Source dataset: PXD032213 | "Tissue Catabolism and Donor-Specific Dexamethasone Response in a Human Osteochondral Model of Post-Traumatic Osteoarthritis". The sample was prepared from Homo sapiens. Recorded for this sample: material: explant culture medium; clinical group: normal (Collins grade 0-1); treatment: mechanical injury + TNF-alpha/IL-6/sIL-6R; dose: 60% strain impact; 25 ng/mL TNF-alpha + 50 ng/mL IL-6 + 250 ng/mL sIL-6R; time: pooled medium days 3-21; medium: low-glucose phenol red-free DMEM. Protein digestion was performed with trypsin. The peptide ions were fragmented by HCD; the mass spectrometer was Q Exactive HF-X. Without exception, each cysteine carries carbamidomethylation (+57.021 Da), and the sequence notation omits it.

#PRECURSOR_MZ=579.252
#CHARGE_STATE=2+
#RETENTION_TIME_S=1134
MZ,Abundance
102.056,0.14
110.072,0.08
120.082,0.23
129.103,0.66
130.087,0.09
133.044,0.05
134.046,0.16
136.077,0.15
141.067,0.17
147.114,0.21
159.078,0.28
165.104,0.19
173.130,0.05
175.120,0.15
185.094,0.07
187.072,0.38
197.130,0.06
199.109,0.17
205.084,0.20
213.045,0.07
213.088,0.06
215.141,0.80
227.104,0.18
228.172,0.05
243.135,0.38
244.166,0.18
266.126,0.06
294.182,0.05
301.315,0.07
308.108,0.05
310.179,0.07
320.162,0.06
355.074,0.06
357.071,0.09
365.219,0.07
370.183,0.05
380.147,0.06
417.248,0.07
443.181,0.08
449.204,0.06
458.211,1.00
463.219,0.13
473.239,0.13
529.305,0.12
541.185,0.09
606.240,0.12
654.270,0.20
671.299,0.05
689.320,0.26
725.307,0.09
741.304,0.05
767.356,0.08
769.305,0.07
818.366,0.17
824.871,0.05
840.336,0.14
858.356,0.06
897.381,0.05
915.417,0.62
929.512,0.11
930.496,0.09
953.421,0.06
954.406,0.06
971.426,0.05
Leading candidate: GELDCHQLAD (75%)
Observed mass: 1156.489 Da
Fragment ions: Imm-E at 102.06, Imm-H at 110.07, Imm-C(cam) at 133.04, y1 at 134.05, a2 at 159.08, b2 at 187.07, y2 at 205.08, y6-H2O at 725.31, b7 at 840.34, b8 at 953.42, y8-NH3 at 954.41, y8 at 971.43